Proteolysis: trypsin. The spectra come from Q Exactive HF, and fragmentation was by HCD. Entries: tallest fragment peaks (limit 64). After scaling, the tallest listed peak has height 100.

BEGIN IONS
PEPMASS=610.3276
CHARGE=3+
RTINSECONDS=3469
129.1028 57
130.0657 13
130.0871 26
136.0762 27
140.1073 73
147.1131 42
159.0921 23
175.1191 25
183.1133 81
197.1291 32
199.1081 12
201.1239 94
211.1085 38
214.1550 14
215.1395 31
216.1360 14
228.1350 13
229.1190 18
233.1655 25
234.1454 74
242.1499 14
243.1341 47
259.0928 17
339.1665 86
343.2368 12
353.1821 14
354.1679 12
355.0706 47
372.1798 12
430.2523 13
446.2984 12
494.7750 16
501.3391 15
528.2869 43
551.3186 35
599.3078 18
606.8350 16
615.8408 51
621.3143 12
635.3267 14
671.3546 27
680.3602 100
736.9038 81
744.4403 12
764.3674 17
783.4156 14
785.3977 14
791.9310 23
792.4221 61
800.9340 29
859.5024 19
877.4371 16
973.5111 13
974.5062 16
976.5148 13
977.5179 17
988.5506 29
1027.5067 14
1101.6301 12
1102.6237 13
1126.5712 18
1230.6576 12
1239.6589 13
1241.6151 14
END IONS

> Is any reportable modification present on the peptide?
Modifications to report: none.

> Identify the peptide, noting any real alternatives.
1. EVQLEELEAARDLVSK: 99%

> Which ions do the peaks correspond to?
680.3602 y12++ | 201.1239 a2 | 339.1665 b3-H2O | 736.9038 y13++ | 234.1454 y2 | 792.4221 y14-NH3++ | 129.1028 y1-H2O | 615.8408 y11++ | 243.1341 internal LE | 147.1131 y1 | 211.1085 b2-H2O | 551.3186 y10++ | 215.1395 y4-NH3++ | 988.5506 y9 | 800.9340 y14++ | 671.3546 y12-H2O++ | 130.0871 y1-NH3 | 791.9310 y14-H2O++ | 859.5024 y8 | 599.3078 b5 | 229.1190 b2 | 259.0928 internal EE | 494.7750 y9++ | 606.8350 y11-H2O++ | 214.1550 internal QL-CO | 242.1499 internal QL | 216.1360 y2-H2O | 430.2523 y8++ | 228.1350 internal VQ | 1101.6301 y10 | 372.1798 internal LEE | 354.1679 internal LEE-H2O | 446.2984 y4